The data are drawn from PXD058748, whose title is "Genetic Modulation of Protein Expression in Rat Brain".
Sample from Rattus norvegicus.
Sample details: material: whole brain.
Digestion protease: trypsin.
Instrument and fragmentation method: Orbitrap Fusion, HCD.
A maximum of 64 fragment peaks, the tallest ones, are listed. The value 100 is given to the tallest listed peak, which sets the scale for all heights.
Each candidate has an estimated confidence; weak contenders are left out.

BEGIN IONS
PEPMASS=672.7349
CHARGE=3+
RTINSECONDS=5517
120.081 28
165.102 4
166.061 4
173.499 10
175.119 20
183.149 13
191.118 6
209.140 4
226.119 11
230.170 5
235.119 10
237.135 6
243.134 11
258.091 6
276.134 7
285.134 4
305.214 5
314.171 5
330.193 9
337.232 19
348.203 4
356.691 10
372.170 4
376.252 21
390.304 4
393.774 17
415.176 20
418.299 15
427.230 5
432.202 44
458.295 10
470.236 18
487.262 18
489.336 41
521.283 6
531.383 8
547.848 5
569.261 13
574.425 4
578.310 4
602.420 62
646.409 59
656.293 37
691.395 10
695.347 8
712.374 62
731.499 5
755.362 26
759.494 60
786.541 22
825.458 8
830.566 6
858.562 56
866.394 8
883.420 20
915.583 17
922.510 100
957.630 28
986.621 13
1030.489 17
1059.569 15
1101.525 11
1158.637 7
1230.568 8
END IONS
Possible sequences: {"(+304.21)-LLDLVVHPIPQPSQR": "99%"}
PTMs: a TMTpro tag on the N-terminus | Formula: C86[13C]7H155N23[15N]2O24 | Calculated mass: 2015.1852 Da | Precursor mass error: -1.2 ppm | Share of listed intensity explained: 50% | Cleavages seen: 11 of 14 | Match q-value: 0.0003 | Neutral mass: 2015.183 Da
Peak assignments:
175.12,y1
487.26,y4
712.37,y6
356.69,y6^2
825.46,y7
922.51,y8
1059.57,y9
1158.64,y10
418.30,b1
531.38,b2
646.41,b3
759.49,b4
858.56,b5
957.63,b6
547.85,b7^2
470.24,y4-NH3
695.35,y6-NH3
521.28,y9-H2O^2
390.30,a1
731.50,a4
830.57,a5
209.14,internal VH-CO
226.12,internal PQ
235.12,internal HP
237.14,internal VH
348.20,internal HPI
305.21,whole tag
Apparently also in the isolation window: (+304.21)-ALLALEAFQVSHPC(+57.02)R, charge 3, m/z 672.71; its peaks: y3 432.20, b2 489.34, y4 569.26, b3 602.42, y5 656.29, y6 755.36, b5 786.54, y7 883.42, b6 915.58, b7 986.62, y8 1030.49, y9 1101.53, y10 1230.57